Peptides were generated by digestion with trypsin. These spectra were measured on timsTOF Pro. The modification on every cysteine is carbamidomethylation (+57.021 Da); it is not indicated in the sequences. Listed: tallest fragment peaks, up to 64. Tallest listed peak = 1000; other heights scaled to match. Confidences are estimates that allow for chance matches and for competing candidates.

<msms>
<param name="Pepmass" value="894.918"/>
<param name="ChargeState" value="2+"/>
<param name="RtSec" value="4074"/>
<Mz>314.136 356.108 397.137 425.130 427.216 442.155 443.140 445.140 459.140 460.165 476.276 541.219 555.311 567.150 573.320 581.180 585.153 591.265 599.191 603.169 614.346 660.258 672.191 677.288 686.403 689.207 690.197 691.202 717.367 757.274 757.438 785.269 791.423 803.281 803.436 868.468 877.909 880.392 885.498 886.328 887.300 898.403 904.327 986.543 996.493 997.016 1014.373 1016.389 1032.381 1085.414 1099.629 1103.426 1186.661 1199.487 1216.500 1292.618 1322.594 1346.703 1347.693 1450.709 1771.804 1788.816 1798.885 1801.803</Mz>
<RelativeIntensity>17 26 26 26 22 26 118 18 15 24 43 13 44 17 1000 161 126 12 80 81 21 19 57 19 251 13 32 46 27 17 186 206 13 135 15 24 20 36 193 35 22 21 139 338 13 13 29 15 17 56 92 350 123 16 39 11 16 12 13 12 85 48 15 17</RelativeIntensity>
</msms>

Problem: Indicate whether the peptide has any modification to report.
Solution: Yes, it carries cyclisation to pyroglutamate on the N-terminus.

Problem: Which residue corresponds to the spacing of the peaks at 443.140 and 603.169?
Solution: With a residue mass of 160.031, cysteine (C) with carbamidomethylation matches the gap of 160.029.

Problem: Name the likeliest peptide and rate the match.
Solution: (-17.03)-QDESCSLTQALPSELK (confidence 99%)

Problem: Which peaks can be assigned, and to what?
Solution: 573.32 is y_5; 1103.43 is b_10; 986.54 is y_9; 686.40 is y_6; 785.27 is b_7-H2O; 885.50 is y_8; 757.44 is y_7; 904.33 is b_8; 803.28 is b_7; 585.15 is b_5-H2O; 1186.66 is y_11; 443.14 is b_4; 1099.63 is y_10; 603.17 is b_5; 672.19 is b_6-H2O; 1085.41 is b_10-H2O; 1788.82 is prec; 555.31 is y_5-H2O; 1216.50 is b_11; 886.33 is b_8-H2O; 690.20 is b_6; 1014.37 is b_9-H2O; 717.37 is y_13++; 425.13 is b_4-H2O; 356.11 is b_3; 868.47 is y_8-NH3; 427.22 is int(LPSE); 887.30 is b_8-NH3; 1032.38 is b_9; 1199.49 is b_11-NH3; 1346.70 is y_12

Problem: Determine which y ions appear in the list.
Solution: y5, y6, y7, y8, y9, y10, y11, y12 and y13.